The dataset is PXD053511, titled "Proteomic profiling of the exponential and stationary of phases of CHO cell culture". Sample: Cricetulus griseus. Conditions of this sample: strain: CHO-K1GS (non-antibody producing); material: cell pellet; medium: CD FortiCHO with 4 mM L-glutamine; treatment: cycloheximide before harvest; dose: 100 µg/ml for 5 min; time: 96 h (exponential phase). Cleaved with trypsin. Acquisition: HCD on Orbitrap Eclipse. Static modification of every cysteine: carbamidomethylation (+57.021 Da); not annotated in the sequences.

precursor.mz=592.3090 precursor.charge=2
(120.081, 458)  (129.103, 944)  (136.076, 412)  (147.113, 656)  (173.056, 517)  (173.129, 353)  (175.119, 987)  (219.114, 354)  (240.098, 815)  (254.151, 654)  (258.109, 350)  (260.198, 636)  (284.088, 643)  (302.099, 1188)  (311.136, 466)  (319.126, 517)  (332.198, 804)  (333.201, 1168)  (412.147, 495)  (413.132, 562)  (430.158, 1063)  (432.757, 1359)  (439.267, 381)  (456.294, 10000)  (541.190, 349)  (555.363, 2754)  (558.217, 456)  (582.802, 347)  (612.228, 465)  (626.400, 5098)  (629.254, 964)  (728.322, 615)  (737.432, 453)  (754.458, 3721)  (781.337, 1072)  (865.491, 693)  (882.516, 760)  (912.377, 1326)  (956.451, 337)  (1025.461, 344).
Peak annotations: y1 at 175.119, GEA-H2O internal at 240.098, GEA internal at 258.109, b5-H2O at 412.147, b5 at 430.158, b7 at 558.217, y6 at 626.400, y8-NH3 at 737.432, y8 at 754.458, y9-H2O at 865.491
ID: EGGGEAGLLPGAR (prob. 90%)
Modifications: none
Calculated monoisotopic mass: 1182.5993 Da
Error: +3.5 ppm
Backbone bonds with an ion: 3 of 12
Species: Cricetulus griseus
Precursor neutral mass: 1182.603 Da
Order taken from the database: E1-E5, A6-G7, L8-A12